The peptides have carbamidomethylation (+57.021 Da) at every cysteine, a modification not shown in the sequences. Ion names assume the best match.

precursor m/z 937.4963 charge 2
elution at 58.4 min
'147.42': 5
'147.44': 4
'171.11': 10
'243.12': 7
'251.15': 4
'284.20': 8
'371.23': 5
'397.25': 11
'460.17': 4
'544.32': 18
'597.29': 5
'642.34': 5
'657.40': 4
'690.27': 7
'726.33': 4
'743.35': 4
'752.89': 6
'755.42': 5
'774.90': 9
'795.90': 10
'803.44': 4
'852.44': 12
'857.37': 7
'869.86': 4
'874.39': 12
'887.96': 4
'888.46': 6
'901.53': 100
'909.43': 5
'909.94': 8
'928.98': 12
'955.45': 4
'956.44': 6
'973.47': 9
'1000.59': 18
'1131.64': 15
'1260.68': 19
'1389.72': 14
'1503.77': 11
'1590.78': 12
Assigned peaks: 171.11 [b2], 251.15 [int HL], 284.20 [b3], 371.23 [b4], 397.25 [y3], 460.17 [int SNEE], 544.32 [y4], 597.29 [b6-NH3], 642.34 [int PFIFH], 657.40 [y5], 726.33 [b7-NH3], 743.35 [b7], 755.42 [int PFIFHL], 795.90 [y13^2], 852.44 [y14^2], 857.37 [b8-NH3], 874.39 [b8], 887.96 [y15^2], 888.46 [y15^2 M+1], 901.53 [y7], 928.98 [prec-NH3^2], 955.45 [b9-H2O], 956.44 [b9-NH3], 973.47 [b9], 1000.59 [y8], 1131.64 [y9], 1260.68 [y10], 1389.72 [y11], 1503.77 [y12], 1590.78 [y13]
Proposed sequence: VALSNEEMVPFIFHLK (prob. 99%)
Mods: none | Formula: C88H136N20O23S | Mass error: -1.5 ppm | Matched intensity: 86% | Cleavages seen: 12 of 15 | Observed mass: 1872.978 Da

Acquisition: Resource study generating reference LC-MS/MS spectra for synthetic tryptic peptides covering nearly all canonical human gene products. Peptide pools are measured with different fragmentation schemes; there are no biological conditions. The sample: run type: standard. The method of fragmentation was HCD. The sample consists of synthetic peptides.